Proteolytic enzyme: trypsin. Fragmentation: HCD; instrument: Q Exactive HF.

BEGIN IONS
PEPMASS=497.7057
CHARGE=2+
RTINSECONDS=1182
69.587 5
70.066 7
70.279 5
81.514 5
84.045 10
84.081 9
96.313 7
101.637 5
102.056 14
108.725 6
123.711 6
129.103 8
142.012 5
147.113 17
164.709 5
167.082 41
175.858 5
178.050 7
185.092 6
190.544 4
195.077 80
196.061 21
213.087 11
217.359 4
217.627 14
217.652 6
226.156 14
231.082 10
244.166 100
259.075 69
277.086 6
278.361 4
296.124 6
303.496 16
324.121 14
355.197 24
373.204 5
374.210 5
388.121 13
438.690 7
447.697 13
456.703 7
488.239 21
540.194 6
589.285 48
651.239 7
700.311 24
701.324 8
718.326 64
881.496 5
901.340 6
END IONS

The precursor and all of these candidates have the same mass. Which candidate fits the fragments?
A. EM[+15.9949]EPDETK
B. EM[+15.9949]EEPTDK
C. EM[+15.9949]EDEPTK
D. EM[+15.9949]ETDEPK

D, i.e. EM[+15.9949]ETDEPK.

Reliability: almost certain
Peak assignments: 147.113 [y1 +K], 244.166 [y2 +P], 488.239 [y4 +DE], 589.285 [y5 +T], 718.326 [y6 +E], 277.086 [b2 +EM[+15.9949]], 129.103 [y1-18], 226.156 [y2-18], 355.197 [y3-18], 700.311 [y6-18], 213.087 [b2-64], 259.075 [b2-18], 388.121 [b3-18], 102.056 [a1], 70.066 [immonium P], 84.045 [immonium E-18], 84.081 [immonium K-17]